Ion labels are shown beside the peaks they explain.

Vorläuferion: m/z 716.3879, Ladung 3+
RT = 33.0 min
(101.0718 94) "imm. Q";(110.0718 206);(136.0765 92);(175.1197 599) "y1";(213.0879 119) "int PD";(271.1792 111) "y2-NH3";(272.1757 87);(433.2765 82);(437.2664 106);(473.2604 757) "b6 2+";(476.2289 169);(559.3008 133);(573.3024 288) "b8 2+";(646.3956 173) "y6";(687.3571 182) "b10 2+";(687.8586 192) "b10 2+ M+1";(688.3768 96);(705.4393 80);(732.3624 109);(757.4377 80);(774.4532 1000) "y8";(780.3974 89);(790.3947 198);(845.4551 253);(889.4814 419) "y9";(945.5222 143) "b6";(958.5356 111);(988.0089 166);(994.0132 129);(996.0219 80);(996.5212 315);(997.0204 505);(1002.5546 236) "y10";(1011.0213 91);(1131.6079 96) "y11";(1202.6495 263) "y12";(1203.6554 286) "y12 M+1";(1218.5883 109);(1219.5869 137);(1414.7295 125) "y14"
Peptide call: (+304.21)-RGSQPDAELDGAGTSLLR
Assignment confidence: good
Runners-up: none close
Theoretical neutral mass: 2146.1303 Da; Precursor error: +5.4 ppm; Intensity explained: 60%; Cleavages seen: 8 of 17; Observed mass: 2146.142 Da

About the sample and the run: Sampled organism(s): Mus musculus. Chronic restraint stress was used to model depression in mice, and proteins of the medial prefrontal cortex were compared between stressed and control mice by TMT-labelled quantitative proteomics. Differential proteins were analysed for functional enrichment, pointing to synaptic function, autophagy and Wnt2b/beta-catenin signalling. Sample details: material: medial prefrontal cortex. The digest was prepared with trypsin. The data come from Orbitrap Fusion Lumos.